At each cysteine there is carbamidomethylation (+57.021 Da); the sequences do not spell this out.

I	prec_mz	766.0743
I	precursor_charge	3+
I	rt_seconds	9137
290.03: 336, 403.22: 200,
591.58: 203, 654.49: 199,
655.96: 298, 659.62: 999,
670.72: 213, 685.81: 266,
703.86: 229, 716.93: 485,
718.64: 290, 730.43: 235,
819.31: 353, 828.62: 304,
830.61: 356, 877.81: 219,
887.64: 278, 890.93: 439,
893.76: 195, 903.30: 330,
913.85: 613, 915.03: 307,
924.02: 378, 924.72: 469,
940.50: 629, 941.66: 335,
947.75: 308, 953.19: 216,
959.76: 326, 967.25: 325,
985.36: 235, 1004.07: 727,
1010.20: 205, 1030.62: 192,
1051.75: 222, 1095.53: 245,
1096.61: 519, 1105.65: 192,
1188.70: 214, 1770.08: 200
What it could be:
- TALINADELPIDVTGGEALLDR (probable)
Molecular formula: C99H166N26O36
Calculated mass: 2295.1958 Da
Precursor error: +2.3 ppm
Intensity explained: 22%
Bond coverage: 6 of 21
Protein: Spectrin alpha chain, erythrocytic 1 (SPTA1, F1MMQ8)
Organism: Bos taurus
Observed mass: 2295.201 Da
Peak identities:
290.03 y2
403.22 y3
828.62 b8
830.61 y8
890.93 b18++
947.75 b19++
1004.07 b20++
1030.62 y10

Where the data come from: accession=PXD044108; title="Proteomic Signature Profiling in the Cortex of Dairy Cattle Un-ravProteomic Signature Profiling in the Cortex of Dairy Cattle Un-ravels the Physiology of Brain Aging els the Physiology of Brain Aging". The sample derives from Bos taurus. Sample conditions: material: brain cortex; health: healthy; treatment: aged (16-24 years). The protein sample was treated with trypsin for digestion. Data were collected with CID fragmentation on LTQ Orbitrap. Fragment masses are of low resolution, good to about 0.5 m/z.